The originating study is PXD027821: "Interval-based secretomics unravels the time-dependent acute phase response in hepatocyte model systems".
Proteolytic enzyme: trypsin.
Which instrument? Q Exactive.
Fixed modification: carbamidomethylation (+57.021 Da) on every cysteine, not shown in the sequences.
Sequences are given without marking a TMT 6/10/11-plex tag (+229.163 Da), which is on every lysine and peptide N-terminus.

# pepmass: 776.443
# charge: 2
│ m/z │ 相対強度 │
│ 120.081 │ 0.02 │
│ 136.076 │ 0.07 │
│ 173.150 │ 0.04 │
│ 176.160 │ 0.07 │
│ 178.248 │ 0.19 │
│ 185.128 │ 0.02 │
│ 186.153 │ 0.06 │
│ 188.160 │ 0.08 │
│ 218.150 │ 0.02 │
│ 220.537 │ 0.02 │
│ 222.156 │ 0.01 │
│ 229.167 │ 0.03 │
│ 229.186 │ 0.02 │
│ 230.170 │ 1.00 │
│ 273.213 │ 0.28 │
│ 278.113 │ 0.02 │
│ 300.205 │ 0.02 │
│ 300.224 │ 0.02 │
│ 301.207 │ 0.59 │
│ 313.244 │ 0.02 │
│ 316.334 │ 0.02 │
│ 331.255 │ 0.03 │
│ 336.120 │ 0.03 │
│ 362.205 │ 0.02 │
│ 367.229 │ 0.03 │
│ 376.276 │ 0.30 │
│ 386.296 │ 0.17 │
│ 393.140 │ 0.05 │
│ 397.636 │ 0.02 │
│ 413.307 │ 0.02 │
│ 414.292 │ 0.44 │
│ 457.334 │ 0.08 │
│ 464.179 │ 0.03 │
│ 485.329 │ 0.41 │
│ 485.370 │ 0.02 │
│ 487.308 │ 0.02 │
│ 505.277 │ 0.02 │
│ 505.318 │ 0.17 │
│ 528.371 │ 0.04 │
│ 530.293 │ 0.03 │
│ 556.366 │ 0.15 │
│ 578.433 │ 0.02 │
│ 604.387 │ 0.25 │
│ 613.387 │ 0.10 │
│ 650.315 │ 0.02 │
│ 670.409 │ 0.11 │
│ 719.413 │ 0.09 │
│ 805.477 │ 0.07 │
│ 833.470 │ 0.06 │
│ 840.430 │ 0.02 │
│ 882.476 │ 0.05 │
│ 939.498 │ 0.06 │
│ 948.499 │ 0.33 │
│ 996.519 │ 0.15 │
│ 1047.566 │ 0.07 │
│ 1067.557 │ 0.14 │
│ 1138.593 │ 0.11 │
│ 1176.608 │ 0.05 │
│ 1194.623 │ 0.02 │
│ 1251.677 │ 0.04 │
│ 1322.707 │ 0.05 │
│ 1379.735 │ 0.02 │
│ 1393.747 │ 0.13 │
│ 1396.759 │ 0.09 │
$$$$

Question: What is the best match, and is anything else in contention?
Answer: ALAAGGYDVEK (prob. 99%)

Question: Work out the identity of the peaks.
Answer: 136.076 (Imm-Y); 185.128 (internal LA); 230.170 (whole tag); 273.213 (a1); 278.113 (internal GGY); 301.207 (b1); 336.120 (internal GYD); 376.276 (y1); 386.296 (a2); 393.140 (internal GGYD); 414.292 (b2); 457.334 (a3); 485.329 (b3); 487.308 (y2-H2O); 505.318 (y2); 528.371 (a4); 556.366 (b4); 604.387 (y3); 613.387 (b5); 670.409 (b6); 719.413 (y4); 805.477 (a7); 833.470 (b7); 882.476 (y5); 939.498 (y6); 948.499 (b8); 996.519 (y7); 1047.566 (b9); 1067.557 (y8); 1138.593 (y9); 1176.608 (b10); 1251.677 (y10)

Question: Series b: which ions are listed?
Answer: b1, b2, b3, b4, b5, b6, b7, b8, b9 and b10.

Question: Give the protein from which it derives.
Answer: Histone H1.5 (H1-5, P16401), residues 68 to 78.

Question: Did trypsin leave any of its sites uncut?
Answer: The peptide contains none.

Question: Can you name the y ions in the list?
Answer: y1, y2, y3, y4, y5, y6, y7, y8, y9 and y10.